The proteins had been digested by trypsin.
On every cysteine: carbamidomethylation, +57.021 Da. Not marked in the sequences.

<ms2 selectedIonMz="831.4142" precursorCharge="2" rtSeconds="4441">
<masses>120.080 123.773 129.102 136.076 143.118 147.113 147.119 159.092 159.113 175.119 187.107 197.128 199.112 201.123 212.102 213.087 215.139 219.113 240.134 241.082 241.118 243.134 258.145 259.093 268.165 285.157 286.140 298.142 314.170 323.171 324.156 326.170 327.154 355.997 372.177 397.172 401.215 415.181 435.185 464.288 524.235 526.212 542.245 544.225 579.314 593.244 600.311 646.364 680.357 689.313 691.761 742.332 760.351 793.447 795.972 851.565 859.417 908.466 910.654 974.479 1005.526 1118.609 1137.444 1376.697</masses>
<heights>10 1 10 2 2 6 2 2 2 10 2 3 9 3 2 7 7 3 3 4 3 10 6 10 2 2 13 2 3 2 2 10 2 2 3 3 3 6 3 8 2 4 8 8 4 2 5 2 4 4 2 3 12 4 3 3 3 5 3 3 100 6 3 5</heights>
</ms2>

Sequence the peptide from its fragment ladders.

Precursor m/z 831.4142 at 2+ works out to 1660.814 Da neutral mass.

Stepping through the y ions from the C-terminus, beginning from water plus a proton (19.018):
y1 147.113: +128.095 = K
y ion 464.288: +317.175 = a stretch that the mass alone does not identify
y ion 579.314: +115.026 = D
y ion 680.357: +101.043 = T
y ion 793.447: +113.090 = L/I
y ion 908.466: +115.019 = D
y ion 1005.526: +97.060 = P
y ion 1118.609: +113.083 = L/I
y ion 1376.697: +258.088 = a mass that would fit E + E
Step from the final y ion to the whole peptide (MH+): 285.12 = a gap consistent with E + R

Take a proton (1.007) as the start and read the b series from the N-terminus:
b ion 286.140: +285.133 = a gap consistent with E + R, or V + W
b ion 415.181: +129.041 = E
b ion 544.225: +129.044 = E

What the steps support is [gap 285.133]EELPDLTD[gap 317.175]K; they leave the rest open. Any L could be I.

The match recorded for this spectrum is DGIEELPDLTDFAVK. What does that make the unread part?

DGI accounts for the 285.133 gap (calc. 285.132).
FAV accounts for the 317.175 gap (calc. 317.174).
Calculated mass 1660.820 Da; observed 1660.814 Da.

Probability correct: 99%
Peak assignments:
mz,ion
120.08,immonium F
129.10,y1-H2O
147.11,y1
197.13,int(LT-H2O)
213.09,int(PD)
215.14,int(LT)
219.11,int(FA)
241.08,int(EE-H2O)
243.13,int(IE)
258.15,a3
259.09,int(EE)
286.14,b3
326.17,int(LPD)
372.18,int(IEE)
397.17,b4-H2O
415.18,b4
435.19,int(TDFA)
464.29,y4
526.21,b5-H2O
542.25,int(PDLTD)
544.23,b5
579.31,y5
680.36,y6
689.31,int(PDLTDF)
793.45,y7
908.47,y8
1005.53,y9
1118.61,y10
1376.70,y12